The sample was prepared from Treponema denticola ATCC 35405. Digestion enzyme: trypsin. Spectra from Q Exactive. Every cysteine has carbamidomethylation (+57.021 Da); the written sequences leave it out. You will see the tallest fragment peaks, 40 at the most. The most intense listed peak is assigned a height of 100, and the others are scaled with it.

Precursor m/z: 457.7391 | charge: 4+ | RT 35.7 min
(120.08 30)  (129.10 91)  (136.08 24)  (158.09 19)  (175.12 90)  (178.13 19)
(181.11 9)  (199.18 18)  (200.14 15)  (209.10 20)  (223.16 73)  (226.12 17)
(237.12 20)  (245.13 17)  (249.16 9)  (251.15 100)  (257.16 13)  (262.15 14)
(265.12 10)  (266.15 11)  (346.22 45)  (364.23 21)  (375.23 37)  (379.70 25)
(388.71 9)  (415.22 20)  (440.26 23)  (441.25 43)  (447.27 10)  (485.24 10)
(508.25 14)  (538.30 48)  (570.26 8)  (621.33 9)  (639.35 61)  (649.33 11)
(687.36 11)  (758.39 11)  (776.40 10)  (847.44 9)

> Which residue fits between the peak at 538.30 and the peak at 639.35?
The observed gap, 101.05, agrees with the residue mass of threonine (T), 101.05.

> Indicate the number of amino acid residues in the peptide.
It has 16 residues.

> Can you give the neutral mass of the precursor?
1826.927 Da, the result of (m/z minus 1.00728) times 4.

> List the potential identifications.
HLITSDKADAHTYISR
Reliability: 0.99

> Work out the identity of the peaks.
| m/z | ion |
|---|---|
| 175.12 | y1 |
| 262.15 | y2 |
| 375.23 | y3 |
| 538.30 | y4 |
| 639.35 | y5 |
| 776.40 | y6 |
| 388.71 | y6++ |
| 847.44 | y7 |
| 251.15 | b2 |
| 364.23 | b3 |
| 485.24 | b13+++ |
| 158.09 | y1-NH3 |
| 245.13 | y2-NH3 |
| 621.33 | y5-H2O |
| 758.39 | y6-H2O |
| 379.70 | y6-H2O++ |
| 415.22 | y7-H2O++ |
| 508.25 | y9-H2O++ |
| 346.22 | b3-H2O |
| 447.27 | b4-H2O |
| 649.33 | b6-H2O |
| 223.16 | a2 |
| 181.11 | int. AH-CO |
| 200.14 | int. KA |
| 209.10 | int. AH |
| 237.12 | int. TY-CO |
| 265.12 | int. TY |
| 136.08 | imm(Y) |

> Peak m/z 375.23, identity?
That peak, m/z 375.23, is y3: the last 3 residues (ISR), charge 1+.

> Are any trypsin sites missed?
The count is 1, after K7.

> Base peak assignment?
The peak at m/z 251.15 is assigned to b2, which represents the first 2 residues (HL), charge 1+.

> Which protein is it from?
TldD/PmbA family protein (TDE_1293, Q73N62), residues 151 to 166.